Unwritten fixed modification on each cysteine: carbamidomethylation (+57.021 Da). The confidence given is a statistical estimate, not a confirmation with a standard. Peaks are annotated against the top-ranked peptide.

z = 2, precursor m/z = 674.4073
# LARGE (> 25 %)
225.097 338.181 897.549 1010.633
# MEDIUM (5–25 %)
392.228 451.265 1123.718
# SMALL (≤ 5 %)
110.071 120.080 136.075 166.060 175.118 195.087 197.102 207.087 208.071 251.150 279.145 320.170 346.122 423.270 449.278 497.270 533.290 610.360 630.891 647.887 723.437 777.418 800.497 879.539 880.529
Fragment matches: y(1)+ at 175.118 | y(7)+ at 800.497 | y(8)+ at 897.549 | y(8)++ at 449.278 | y(9)+ at 1010.633 | y(10)+ at 1123.718 | y(11)++ at 630.891 | b(2)+ at 225.097 | b(3)+ at 338.181 | b(4)+ at 451.265 | y(8)-H2O+ at 879.539 | y(8)-NH3+ at 880.529 | b(2)-H2O+ at 207.087 | b(3)-H2O+ at 320.170 | a(2)+ at 197.102 | a(4)+ at 423.270 | int HL at 251.150 | int PGTQI at 497.270 | imm(H) at 110.071
Likeliest peptide: SHLLPGTQILIR (prob. 0.99)
Modifications: none
Molecular formula: C61H106N18O16
Precursor error: -2.5 ppm
Explained intensity: 92%
Bonds covered: 6 of 11
Precursor neutral mass: 1346.800 Da

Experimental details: Sample details: run type: standard. Note that fragmentation was by HCD. Source: synthetic peptides.